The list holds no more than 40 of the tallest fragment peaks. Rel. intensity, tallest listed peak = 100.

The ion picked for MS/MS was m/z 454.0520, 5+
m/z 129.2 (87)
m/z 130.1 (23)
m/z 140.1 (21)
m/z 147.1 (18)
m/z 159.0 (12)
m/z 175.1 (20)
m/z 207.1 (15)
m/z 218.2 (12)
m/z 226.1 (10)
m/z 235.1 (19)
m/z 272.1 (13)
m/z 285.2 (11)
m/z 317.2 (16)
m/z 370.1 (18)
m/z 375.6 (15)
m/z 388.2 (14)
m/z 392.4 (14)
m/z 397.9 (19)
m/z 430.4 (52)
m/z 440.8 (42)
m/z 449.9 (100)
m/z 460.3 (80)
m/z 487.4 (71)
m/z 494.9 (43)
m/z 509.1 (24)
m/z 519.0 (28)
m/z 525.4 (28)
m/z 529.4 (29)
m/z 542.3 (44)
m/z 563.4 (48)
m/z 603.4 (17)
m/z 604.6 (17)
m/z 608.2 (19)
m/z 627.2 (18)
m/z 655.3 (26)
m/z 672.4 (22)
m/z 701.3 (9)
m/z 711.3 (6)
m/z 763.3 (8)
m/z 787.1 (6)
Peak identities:
129.2 y1-H2O
147.1 y1
608.2 y11²⁺
711.3 a6
Ranked matches:
1) EDFTFVSLLTRPEVITALSK, 65%
Observed mass: 2265.224 Da

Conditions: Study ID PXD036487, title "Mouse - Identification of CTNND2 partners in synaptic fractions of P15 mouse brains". The sample is from Mus musculus. Experimental condition: strain: Swiss; material: brain synaptic membrane fraction; time: postnatal day 15. Protease: trypsin. The fragmentation method was HCD, and the measurements were made on Orbitrap Fusion. Fragment m/z values are accurate only to about 0.5.